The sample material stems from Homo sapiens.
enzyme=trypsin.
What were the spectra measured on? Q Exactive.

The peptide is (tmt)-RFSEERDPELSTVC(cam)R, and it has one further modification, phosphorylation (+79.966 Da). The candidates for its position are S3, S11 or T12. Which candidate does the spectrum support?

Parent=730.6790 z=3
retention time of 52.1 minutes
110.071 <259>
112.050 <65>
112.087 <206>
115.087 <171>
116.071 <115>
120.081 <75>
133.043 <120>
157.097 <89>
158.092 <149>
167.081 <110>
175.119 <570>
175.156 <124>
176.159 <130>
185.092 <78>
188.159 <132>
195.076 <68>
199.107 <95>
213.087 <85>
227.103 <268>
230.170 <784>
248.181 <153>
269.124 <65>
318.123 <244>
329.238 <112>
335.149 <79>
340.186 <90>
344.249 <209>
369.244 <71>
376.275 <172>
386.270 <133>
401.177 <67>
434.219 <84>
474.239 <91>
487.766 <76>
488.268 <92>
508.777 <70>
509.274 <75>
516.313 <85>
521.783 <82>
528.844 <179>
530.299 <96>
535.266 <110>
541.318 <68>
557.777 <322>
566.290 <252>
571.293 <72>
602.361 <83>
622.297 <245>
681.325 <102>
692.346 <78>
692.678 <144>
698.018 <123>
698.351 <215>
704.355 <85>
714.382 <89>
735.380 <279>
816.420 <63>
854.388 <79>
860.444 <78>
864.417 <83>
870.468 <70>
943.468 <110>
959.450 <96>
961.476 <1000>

(tmt)-RFS(ph)EERDPELSTVC(cam)R, with S3 as the site. Fits S3, not S11: y5 at 622.297, y6 at 735.380 and y8 at 961.476. Checked against y5 at 622.297, y6 at 735.380 and y8 at 961.476: S3 fits, no fit for T12.

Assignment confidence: almost certain
Annotation: 112.087 -> Imm-R-NH3 | 120.081 -> Imm-F | 133.043 -> Imm-C(cam) | 158.092 -> y1-NH3 | 175.119 -> y1 | 185.092 -> int(DP-CO) | 199.107 -> int(PE-CO) | 213.087 -> int(DP) | 227.103 -> int(PE) | 230.170 -> whole tag | 318.123 -> y2-NH3 | 335.149 -> y2 | 340.186 -> int(PEL) | 386.270 -> b1 | 401.177 -> int(ERD) | 434.219 -> y3 | 508.777 -> b6-H3PO4++ | 509.274 -> b6-H3PO4++ iso1 | 516.313 -> b2-NH3 | 535.266 -> y4 | 566.290 -> b7-H3PO4++ | 602.361 -> b3-H3PO4 | 622.297 -> y5 | 681.325 -> y11++ | 698.018 -> precursor-H3PO4+++ | 698.351 -> precursor-H3PO4+++ iso1 | 735.380 -> y6 | 860.444 -> b5-H3PO4 | 864.417 -> y7 | 943.468 -> y8-H2O | 961.476 -> y8